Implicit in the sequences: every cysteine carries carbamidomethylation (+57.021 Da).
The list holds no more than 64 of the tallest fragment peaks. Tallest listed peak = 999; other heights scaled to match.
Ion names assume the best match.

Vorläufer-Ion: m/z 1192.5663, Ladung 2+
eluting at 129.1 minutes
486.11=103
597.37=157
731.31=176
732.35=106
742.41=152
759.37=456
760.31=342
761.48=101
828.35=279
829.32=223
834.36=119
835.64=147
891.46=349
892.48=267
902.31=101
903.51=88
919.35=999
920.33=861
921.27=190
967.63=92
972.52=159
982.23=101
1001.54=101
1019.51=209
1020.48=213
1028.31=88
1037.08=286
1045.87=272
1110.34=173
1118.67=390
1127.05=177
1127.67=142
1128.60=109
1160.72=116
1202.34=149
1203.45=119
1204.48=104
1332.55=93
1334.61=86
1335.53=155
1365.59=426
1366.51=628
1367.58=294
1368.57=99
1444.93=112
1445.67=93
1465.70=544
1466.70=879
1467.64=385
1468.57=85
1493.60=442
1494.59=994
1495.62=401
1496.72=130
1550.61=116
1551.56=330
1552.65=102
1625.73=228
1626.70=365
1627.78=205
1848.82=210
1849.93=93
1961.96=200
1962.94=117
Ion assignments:
* 834.36 = y7
* 891.46 = y8 +G
* 1019.51 = y9 +Q
* 1465.70 = y12 +PWY
* 1625.73 = y13 +C
* 486.11 = b4
* 759.37 = b7 +SSV
* 919.35 = b8 +C
* 1365.59 = b11 +PWY
* 1493.60 = b12 +Q
* 1550.61 = b13 +G
* 1001.54 = y9-H2O
* 742.41 = b7-NH3
* 902.31 = b8-NH3
* 731.31 = a7
Leading candidate: DRVDSSVCPWYQGPSLLEYL
Chance of being right: 99%
Precursor mass error: +1.1 ppm | Backbone bonds with an ion: 6 of 19 | Protein match: Eukaryotic peptide chain release factor GTP-binding subunit (sup35, O74718) | Residues: 436-455 | Measured neutral mass: 2383.118 Da | Order taken from the database: D1-D4, S5-V7, P9-Y11, P14-L20

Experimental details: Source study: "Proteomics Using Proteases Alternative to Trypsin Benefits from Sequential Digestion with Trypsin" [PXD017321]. The sample was taken from Schizosaccharomyces pombe OY26. Sample details: strain: oy26; material: whole cell lysate; extract: in-gel digest with AspN. The proteins underwent Asp-N digestion. Mass spectrometer: LTQ Orbitrap Elite. Fragmentation method: CID. Fragment m/z values are accurate only to about 0.5.